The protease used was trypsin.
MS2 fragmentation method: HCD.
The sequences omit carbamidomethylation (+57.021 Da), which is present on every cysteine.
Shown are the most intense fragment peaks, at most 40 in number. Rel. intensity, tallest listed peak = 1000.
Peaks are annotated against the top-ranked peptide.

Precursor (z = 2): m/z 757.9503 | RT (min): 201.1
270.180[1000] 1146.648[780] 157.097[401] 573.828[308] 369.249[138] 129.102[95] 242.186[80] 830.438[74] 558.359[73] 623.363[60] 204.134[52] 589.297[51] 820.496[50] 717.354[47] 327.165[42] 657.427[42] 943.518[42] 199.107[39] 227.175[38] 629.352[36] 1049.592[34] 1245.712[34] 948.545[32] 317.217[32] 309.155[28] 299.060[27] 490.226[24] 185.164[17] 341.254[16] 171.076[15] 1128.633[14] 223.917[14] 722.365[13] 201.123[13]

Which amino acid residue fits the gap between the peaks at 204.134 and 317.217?
Spacing 113.083 -> leucine or isoleucine (L/I), residue mass 113.084.

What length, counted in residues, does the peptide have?
It has 14 residues.

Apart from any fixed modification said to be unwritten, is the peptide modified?
Yes. To be listed: carbamylation on the N-terminus.

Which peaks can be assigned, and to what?
270.180: b2, 1146.648: y11, 157.097: b1, 573.828: y11++, 369.249: b3, 129.102: a1, 242.186: a2, 558.359: y6, 623.363: y12++, 204.134: y2, 589.297: int PTQYV, 820.496: y8, 327.165: int PTQ, 657.427: y7, 199.107: int PT, 227.175: int II, 1049.592: y10, 1245.712: y12, 948.545: y9, 317.217: y3, 309.155: int PTQ-H2O, 490.226: int PTQY, 341.254: a3, 1128.633: y11-H2O

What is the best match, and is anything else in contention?
(+43.01)-LLVPTQYVGAIIGK
Match probability: 99%
Close rivals: none

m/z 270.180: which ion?
That peak, m/z 270.180, is b2: the first 2 residues (LL), charge 1+.

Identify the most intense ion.
Peak m/z 270.180 -> b2: the first 2 residues (LL), charge 1+.

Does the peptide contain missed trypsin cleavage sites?
No missed cleavages.

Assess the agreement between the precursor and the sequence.
The mass error is -0.5 ppm, as the calculated m/z is 757.9507.